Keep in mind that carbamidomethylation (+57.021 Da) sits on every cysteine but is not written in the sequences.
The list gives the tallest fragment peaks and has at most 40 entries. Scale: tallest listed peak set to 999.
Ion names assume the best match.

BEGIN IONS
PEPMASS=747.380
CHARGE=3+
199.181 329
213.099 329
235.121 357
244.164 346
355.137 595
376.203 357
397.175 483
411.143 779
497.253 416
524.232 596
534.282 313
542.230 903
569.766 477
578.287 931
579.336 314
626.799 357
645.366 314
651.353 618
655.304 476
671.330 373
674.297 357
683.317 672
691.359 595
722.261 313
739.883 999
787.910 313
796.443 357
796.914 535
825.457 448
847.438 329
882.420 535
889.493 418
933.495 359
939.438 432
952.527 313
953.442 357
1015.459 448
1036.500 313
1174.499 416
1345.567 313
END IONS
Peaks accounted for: y5 = 578.287 | y6 = 691.359 | y8 = 933.495 | b9^2+ = 497.253 | b4-H2O = 397.175 | b8-H2O = 847.438
Best match: EGLDISHLQGQEELLSSQEK [60%]

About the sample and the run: This one is from Homo sapiens. Digestion was done with trypsin. The instrument used was TripleTOF 5600.